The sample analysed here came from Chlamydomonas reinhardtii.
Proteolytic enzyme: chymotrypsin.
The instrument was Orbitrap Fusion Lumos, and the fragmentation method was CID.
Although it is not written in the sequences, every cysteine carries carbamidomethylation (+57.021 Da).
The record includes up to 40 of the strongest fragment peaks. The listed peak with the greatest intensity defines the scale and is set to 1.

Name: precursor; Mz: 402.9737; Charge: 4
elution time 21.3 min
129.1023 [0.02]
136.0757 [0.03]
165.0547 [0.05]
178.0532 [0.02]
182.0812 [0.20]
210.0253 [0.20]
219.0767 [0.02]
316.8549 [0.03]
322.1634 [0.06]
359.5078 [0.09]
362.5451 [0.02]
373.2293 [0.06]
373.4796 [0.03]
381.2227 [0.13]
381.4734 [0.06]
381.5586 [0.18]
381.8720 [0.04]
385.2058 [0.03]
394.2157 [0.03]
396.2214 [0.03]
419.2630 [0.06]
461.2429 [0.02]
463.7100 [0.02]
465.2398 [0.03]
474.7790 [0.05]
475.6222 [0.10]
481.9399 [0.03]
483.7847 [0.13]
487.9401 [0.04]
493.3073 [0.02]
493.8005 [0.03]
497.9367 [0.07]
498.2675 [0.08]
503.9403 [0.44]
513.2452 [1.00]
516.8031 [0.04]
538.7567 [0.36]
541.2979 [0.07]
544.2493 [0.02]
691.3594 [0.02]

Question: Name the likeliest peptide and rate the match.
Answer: VKNWDETVKKSKF
Estimated probability: 99%

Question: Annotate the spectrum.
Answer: 322.1634 b5++ | 419.2630 y7++ | 461.2429 y11+++ | 474.7790 y8-H2O++ | 481.9399 b12+++ | 483.7847 y8++ | 503.9403 y12+++ | 541.2979 y9++ | 544.2493 KNWD internal | 691.3594 y11++

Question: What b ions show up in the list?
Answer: b5 and b12.

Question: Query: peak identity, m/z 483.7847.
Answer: Peak m/z 483.7847 -> y8++: the last 8 residues (ETVKKSKF), charge 2+.